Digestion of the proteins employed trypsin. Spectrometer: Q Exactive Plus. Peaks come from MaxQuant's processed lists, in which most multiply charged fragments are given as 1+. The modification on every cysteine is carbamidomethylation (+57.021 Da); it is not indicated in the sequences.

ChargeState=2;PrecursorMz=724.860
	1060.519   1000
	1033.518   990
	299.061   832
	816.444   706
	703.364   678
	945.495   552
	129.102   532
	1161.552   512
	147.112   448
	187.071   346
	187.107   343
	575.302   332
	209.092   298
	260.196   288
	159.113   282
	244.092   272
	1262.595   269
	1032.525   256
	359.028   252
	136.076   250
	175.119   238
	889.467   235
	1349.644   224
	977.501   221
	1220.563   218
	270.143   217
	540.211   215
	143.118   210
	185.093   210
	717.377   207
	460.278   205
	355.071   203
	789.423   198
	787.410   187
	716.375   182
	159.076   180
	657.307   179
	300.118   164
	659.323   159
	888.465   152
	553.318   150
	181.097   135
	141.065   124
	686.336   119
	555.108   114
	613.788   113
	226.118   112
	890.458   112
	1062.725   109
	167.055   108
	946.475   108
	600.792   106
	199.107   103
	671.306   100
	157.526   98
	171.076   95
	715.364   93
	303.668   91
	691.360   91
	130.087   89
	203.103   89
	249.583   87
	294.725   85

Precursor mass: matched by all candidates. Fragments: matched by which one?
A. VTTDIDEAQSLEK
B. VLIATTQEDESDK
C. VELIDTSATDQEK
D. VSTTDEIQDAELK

D. b and y ions with a match: 3 for A, 2 for B, 2 for C and 12 for D.

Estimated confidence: 99%
Ions assigned: 129.102 is y1-H2O; 130.087 is y1-NH3; 147.112 is y1; 159.113 is a2; 187.107 is b2; 260.196 is y2; 270.143 is b3-H2O; 460.278 is y4; 575.302 is y5; 686.336 is y6-NH3; 703.364 is y6; 816.444 is y7; 945.495 is y8; 1060.519 is y9; 1161.552 is y10; 1262.595 is y11; 1349.644 is y12